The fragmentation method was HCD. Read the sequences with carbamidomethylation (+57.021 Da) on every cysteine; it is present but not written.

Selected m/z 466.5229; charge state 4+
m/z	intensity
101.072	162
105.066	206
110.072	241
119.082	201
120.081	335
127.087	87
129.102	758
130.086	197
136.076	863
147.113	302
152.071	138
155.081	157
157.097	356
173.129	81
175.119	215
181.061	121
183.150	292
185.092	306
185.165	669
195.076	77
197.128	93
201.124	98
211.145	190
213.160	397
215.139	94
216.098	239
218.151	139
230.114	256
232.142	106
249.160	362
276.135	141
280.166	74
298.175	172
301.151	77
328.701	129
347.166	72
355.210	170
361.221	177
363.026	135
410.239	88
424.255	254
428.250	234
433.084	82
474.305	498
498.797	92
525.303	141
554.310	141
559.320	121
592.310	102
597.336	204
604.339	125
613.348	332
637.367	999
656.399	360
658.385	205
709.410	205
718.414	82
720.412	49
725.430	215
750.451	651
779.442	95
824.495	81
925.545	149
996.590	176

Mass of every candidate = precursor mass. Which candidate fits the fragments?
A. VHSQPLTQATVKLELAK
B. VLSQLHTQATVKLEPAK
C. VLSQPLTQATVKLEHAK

The answer is VLSQPLTQATVKLEHAK, option C. b and y ions matched to peaks: 2 for A, 6 for B and 14 for C.

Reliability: 99%
Marked peaks:
- 147.113: y1
- 218.151: y2
- 355.210: y3
- 597.336: y5
- 725.430: y6
- 824.495: y7
- 925.545: y8
- 996.590: y9
- 498.797: y9^2
- 613.348: y11^2
- 718.414: y13^2
- 213.160: b2
- 428.250: b4
- 525.303: b5
- 129.102: y1-H2O
- 130.086: y1-NH3
- 201.124: y2-NH3
- 554.310: y10-NH3^2
- 604.339: y11-H2O^2
- 709.410: y13-H2O^2
- 410.239: b4-H2O
- 185.165: a2
- 301.151: internal TQA
- 101.072: Q immonium
- 110.072: H immonium